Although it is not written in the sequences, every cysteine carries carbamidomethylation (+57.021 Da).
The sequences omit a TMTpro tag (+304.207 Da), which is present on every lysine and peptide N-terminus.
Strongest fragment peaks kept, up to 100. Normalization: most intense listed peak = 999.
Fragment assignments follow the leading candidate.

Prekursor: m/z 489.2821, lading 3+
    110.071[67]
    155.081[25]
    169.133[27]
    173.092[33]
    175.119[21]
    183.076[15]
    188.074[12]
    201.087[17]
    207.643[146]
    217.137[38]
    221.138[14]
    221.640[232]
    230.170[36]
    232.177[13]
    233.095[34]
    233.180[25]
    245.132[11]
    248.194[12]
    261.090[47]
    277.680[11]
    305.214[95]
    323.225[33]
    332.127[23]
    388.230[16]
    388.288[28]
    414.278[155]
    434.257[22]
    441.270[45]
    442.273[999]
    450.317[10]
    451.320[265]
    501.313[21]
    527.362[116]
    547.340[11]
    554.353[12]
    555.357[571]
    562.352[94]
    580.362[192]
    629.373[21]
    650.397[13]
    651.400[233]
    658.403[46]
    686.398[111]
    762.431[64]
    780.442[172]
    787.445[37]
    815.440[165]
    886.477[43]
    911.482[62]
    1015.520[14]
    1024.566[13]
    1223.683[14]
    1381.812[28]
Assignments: imm H (110.071); int. EA-CO (173.092); int. EA-H2O (183.076); int. EA (201.087); int. LM-CO (217.137); b1 2+ (221.640); int. ME-CO (233.095); int. LM (245.132); int. ME (261.090); tag ion (305.214); int. MEA (332.127); a1 (414.278); b1 (442.273); y1 (451.320); a2 (527.362); b2 (555.357); y2-H2O (562.352); y2 (580.362); y3 (651.400); a3 (658.403); b3 (686.398); y4-H2O (762.431); y4 (780.442); a4 (787.445); b4 (815.440); b5 (886.477); y5 (911.482); b6 (1015.520); y6 (1024.566)
Best match: HLMEAEK
Estimated confidence: 99%
Mass error: -0.8 ppm | Intensity explained: 87% | Protein match: RCG27287, isoform CRA_a (Slc12a6, A6HP46) | Residues: 816-822 | Precursor neutral mass: 1464.824 Da

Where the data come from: Derived from Rattus norvegicus. Sample details: material: hippocampus; time: aged (70 weeks old at start); tmt mix: ethanol gavage and water gavage rats; fraction: 1. Enzymatic digestion was performed using trypsin. Instrument used: Q Exactive HF.